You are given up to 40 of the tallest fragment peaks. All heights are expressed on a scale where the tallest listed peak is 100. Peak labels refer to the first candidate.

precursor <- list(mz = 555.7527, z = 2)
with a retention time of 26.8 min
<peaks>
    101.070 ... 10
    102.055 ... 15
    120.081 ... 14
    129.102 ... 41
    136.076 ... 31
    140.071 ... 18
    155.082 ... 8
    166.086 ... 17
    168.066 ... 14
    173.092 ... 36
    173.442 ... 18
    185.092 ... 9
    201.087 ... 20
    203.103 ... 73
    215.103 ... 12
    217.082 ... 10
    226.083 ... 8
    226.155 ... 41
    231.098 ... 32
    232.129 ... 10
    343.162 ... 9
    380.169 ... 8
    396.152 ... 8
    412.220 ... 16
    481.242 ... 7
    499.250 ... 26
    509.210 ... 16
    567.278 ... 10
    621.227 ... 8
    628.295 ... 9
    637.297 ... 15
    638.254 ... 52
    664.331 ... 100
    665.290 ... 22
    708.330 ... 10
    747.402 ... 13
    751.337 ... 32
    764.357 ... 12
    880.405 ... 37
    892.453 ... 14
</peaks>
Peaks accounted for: 166.09 y(1); 567.28 y(5); 664.33 y(6); 880.41 y(8); 231.10 b(2); 203.10 a(2); 412.22 internal-EPKG; 499.25 internal-PKGES; 102.06 immonium E; 120.08 immonium F
Best hit: TESEPKGESF
Confidence: 90%
PTMs: none; Elemental formula: C47H71N11O20; Calculated monoisotopic mass: 1109.4877 Da; Error: +2.8 ppm; Explained intensity: 39%; Cleavages seen: 4 of 9; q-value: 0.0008; Protein's organism: Homo sapiens; Neutral mass: 1109.491 Da

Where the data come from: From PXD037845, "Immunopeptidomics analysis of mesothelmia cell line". The sample was sourced from Homo sapiens. No protease was used to prepare these peptides. The instrument used was Orbitrap Fusion.